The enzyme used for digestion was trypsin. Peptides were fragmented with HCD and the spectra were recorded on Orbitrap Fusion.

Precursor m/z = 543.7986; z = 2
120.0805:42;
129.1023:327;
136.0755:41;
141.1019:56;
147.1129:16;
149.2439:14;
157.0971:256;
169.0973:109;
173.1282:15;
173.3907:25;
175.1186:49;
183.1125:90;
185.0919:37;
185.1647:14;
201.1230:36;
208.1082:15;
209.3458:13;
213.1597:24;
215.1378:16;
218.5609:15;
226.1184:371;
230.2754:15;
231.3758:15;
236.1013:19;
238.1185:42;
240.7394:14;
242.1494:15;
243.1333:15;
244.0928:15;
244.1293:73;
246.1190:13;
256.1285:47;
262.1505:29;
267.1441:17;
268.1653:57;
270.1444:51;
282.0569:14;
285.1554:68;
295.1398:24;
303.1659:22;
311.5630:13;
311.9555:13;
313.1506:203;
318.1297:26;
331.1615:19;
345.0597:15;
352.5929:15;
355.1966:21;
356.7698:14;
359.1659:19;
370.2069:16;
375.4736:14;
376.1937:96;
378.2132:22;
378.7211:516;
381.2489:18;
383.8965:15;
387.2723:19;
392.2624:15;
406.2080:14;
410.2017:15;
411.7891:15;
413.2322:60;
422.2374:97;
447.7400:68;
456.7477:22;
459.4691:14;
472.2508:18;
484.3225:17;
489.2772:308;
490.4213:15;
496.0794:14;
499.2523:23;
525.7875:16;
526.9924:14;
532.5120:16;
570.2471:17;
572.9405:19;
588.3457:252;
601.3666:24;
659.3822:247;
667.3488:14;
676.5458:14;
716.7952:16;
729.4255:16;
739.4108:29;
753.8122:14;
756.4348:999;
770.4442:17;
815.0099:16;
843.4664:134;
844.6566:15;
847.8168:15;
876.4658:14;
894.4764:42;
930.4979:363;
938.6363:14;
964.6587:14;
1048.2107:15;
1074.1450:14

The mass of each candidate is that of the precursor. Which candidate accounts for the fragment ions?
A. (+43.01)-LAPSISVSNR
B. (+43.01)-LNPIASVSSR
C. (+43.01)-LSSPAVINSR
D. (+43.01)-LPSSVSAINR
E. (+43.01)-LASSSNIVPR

C: (+43.01)-LSSPAVINSR. b and y ions matched: 4 for A, 4 for B, 15 for C, 4 for D and 4 for E.

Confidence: very likely, 90%
Explained peaks: 175.12: y1, 262.15: y2, 376.19: y3, 489.28: y4, 588.35: y5, 659.38: y6, 756.43: y7, 378.72: y7^2, 843.47: y8, 422.24: y8^2, 930.50: y9, 157.10: b1, 244.13: b2, 331.16: b3, 499.25: b5, 359.17: y3-NH3, 472.25: y4-NH3, 739.41: y7-NH3, 370.21: y7-NH3^2, 413.23: y8-H2O^2, 456.75: y9-H2O^2, 226.12: b2-H2O, 313.15: b3-H2O, 410.20: b4-H2O, 129.10: a1, 303.17: a3, 141.10: internal-PA-CO, 169.10: internal-PA, 185.09: internal-SP, 185.16: internal-VI-CO, 213.16: internal-VI, 238.12: internal-SPA-H2O, 256.13: internal-SPA, 268.17: internal-PAV, 355.20: internal-SPAV, 381.25: internal-PAVI